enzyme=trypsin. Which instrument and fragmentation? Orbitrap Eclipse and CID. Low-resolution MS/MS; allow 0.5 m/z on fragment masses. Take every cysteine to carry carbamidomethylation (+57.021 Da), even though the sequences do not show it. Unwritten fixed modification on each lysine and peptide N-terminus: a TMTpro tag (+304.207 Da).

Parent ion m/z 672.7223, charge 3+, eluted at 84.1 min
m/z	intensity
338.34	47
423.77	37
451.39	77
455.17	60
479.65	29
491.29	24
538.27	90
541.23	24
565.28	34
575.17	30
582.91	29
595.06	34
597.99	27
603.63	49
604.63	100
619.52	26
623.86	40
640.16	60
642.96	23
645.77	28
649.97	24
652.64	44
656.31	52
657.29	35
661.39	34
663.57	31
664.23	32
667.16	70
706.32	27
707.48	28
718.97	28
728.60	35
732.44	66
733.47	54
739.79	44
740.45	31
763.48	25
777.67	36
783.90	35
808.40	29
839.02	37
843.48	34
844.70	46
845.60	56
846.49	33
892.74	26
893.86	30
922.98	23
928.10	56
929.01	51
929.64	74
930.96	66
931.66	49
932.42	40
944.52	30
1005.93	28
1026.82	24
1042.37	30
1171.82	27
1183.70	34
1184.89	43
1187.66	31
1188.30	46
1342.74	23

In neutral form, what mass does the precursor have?
In daltons, 2015.145, from (m/z − 1.00728) × 3.

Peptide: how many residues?
Residues: 12.

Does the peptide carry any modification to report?
The answer is no.

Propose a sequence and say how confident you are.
{"WIPQNDLLGHSK": "99%"}

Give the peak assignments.
451.39 → y1
538.27 → y2
732.44 → y4
845.60 → y5
479.65 → y6²⁺
1187.66 → y8
763.48 → y11²⁺
491.29 → b1
1171.82 → b7
642.96 → b8²⁺
739.79 → b10²⁺
783.90 → b11²⁺
667.16 → p-H2O³⁺
846.49 → y5 13C

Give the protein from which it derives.
UDP-glucuronosyltransferase (Ugt2b34, Q8K154), residues 359 to 370.

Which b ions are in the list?
b1, b7, b8, b10 and b11.